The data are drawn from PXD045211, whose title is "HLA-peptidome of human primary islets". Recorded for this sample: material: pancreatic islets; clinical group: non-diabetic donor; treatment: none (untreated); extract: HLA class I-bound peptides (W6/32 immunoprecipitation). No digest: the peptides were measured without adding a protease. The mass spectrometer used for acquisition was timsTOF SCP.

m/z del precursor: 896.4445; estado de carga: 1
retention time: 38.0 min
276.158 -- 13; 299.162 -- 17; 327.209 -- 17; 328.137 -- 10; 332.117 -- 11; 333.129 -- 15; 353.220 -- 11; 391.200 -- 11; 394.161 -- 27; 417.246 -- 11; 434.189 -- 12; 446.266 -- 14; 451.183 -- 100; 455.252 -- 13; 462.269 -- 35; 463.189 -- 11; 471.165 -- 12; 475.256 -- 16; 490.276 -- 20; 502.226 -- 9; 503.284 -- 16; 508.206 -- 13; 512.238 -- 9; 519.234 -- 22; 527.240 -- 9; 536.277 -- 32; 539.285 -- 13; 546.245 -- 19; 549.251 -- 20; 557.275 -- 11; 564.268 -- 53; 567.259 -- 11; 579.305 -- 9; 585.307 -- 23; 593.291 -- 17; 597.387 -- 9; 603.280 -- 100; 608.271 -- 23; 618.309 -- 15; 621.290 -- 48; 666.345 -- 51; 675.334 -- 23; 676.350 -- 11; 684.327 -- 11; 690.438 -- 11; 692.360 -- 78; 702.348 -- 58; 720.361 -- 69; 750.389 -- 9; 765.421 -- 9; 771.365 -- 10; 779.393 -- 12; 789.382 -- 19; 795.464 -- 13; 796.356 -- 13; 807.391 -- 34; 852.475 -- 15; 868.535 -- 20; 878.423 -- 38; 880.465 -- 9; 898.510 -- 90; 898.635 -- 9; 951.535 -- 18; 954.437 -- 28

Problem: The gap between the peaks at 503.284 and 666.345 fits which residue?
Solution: Here the gap is 163.061, a match for tyrosine (Y) with its residue mass of 163.063.

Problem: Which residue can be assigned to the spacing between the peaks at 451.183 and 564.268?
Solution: A difference of 113.085 is observed; it matches leucine or isoleucine (L/I), residue mass 113.084.

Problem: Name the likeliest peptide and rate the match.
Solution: TEYGIGVSA
How sure: 99%

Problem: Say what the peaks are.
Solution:
  451.183 b4
  603.280 b6-H2O
  692.360 a7
  720.361 b7
  702.348 b7-H2O
  564.268 b5
  666.345 y7
  621.290 b6
  878.423 p-H2O
  807.391 b8
  536.277 a5
  394.161 b3
  789.382 b8-H2O
  593.291 a6
  327.209 int(GIGV)
  503.284 y6
  446.266 y5
  276.158 y3
  779.393 a8
  391.200 int(YGIG)

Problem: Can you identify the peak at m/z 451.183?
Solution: The peak at m/z 451.183 belongs to b4, i.e. the first 4 residues (TEYG), charge 1+.

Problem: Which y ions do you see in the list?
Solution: y3, y5, y6 and y7.

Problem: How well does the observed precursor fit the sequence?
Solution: With a calculated m/z of 896.4360, the error comes to +9.5 ppm.

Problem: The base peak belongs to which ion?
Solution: mz=451.183; ion=b4; description=the first 4 residues (TEYG), charge 1+